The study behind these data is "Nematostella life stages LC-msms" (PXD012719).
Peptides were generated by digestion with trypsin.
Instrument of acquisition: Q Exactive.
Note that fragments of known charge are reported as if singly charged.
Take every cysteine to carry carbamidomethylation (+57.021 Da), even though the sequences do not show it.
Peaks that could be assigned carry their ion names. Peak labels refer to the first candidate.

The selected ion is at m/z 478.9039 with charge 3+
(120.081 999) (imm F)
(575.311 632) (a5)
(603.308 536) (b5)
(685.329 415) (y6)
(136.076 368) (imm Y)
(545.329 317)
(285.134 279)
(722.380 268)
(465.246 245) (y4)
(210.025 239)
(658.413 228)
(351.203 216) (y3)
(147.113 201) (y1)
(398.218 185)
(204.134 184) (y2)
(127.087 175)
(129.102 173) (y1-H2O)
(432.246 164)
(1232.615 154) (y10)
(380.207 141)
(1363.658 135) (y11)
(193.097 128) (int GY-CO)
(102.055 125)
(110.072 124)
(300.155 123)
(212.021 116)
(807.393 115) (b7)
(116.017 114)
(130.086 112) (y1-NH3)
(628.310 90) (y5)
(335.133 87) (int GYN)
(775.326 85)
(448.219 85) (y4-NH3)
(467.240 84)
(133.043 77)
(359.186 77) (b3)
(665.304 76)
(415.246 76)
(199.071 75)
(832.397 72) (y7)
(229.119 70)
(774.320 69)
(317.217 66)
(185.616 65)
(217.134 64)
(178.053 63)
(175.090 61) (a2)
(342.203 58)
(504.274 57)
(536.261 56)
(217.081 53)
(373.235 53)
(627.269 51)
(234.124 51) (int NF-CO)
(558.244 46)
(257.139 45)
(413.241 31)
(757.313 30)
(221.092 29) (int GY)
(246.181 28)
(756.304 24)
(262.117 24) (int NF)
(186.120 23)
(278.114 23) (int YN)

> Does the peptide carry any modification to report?
No modification to report.

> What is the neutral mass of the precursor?
Result 1433.690 Da; calc: (m/z − 1.00728) × 3.

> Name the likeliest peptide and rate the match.
AMRPFFGYNFGK
Match probability: 99%
Lower-ranked matches: none

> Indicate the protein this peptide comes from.
phosphoenolpyruvate carboxykinase (GTP) (NEMVEDRAFT_v1g166171, A7S417), residues 481 to 492 (other genes whose proteins hold it: 1).

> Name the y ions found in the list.
y1, y2, y3, y4, y5, y6, y7, y10 and y11.